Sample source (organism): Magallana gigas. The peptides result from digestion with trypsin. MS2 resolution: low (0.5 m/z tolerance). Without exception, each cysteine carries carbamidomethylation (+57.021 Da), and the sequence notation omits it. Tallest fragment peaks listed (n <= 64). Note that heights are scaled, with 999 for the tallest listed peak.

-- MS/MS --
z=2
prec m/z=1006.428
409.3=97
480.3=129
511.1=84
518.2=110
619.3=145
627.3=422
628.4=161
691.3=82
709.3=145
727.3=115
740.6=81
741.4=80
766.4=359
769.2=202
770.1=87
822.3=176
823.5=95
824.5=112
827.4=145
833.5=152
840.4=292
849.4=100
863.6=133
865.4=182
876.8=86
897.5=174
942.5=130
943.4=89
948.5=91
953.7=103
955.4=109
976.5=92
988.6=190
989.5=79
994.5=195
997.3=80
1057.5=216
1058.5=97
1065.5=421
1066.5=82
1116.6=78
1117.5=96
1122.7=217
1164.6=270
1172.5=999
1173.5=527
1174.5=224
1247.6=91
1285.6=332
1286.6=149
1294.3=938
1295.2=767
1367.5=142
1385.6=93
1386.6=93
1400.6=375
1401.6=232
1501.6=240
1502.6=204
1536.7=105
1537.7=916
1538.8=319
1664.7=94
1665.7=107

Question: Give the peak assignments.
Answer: 409.3 (y3 +DFK); 480.3 (y4 +A); 627.3 (y5 +F); 827.4 (y7 +SI); 942.5 (y8 +D); 1057.5 (y9 +D); 1172.5 (y10 +D); 1285.6 (y11 +I); 1400.6 (y12 +D); 1501.6 (y13 +T); 1664.7 (y14 +Y); 897.5 (y15²⁺ +E); 511.1 (b4); 727.3 (b6 +TD); 840.4 (b7 +I); 955.4 (b8 +D); 1385.6 (b12); 709.3 (b6-H2O); 822.3 (b7-H2O); 1367.5 (b12-H2O); 997.3 (prec-H2O²⁺); 628.4 (y5 isotope); 823.5 (b7-H2O isotope); 943.4 (y8 isotope); 1058.5 (y9 isotope); 1173.5 (y10 isotope); 1286.6 (y11 isotope); 1386.6 (b12 isotope); 1401.6 (y12 isotope); 1502.6 (y13 isotope); 1665.7 (y14 isotope)

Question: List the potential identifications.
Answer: SMEYTDIDDDSIFADFK (99%)

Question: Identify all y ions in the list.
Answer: y3, y4, y5, y7, y8, y9, y10, y11, y12, y13, y14 and y15.

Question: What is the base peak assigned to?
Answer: Assignment for m/z 1172.5: y10, i.e. the last 10 residues (DDDSIFADFK), charge 1+.